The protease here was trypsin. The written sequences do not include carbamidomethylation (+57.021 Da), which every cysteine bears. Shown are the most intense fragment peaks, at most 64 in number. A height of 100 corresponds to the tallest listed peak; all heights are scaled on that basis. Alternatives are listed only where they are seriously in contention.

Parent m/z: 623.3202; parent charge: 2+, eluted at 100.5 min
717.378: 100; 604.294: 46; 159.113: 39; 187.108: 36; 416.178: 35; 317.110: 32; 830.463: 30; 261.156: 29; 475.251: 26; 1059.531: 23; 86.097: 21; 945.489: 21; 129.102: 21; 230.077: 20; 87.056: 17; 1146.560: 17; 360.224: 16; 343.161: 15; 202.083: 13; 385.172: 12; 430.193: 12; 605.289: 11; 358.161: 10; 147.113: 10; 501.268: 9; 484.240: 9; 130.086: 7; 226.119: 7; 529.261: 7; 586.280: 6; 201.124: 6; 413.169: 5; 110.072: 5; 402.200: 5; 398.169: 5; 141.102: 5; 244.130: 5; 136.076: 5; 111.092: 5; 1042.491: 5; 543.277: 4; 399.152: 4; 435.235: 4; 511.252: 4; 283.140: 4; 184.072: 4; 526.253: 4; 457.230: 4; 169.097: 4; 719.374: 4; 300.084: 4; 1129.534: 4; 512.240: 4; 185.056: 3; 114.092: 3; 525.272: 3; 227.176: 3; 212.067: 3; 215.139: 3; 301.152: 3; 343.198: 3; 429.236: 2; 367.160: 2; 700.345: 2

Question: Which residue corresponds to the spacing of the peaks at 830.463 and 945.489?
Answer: The step is 115.026; aspartate (D) has residue mass 115.027 and matches it.

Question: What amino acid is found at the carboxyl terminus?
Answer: It is lysine (K).

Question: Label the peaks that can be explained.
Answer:
147.113	y1
261.156	y2
360.224	y3
475.251	y4
604.294	y5
717.378	y6
830.463	y7
945.489	y8
1059.531	y9
1146.560	y10
187.108	b2
301.152	b3
416.178	b4
529.261	b5
129.102	y1-H2O
130.086	y1-NH3
244.130	y2-NH3
343.198	y3-NH3
586.280	y5-H2O
700.345	y6-NH3
1129.534	y10-NH3
169.097	b2-H2O
283.140	b3-H2O
398.169	b4-H2O
399.152	b4-NH3
511.252	b5-H2O
512.240	b5-NH3
159.113	a2
501.268	a5
184.072	int. SN-H2O
202.083	int. SN
227.176	int. IL
230.077	int. ND
317.110	int. SND
343.161	int. NDI
358.161	int. LED
430.193	int. SNDI
457.230	int. LEDV
86.097	Imm-L/I
87.056	Imm-N

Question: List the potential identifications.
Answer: VSNDILEDVNK
Match confidence: 0.99

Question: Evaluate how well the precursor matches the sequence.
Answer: The calculated m/z comes out at 623.3197, for an error of +0.8 ppm.

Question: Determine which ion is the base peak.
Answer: m/z 717.378 is labelled y6, which refers to the last 6 residues (LEDVNK), charge 1+.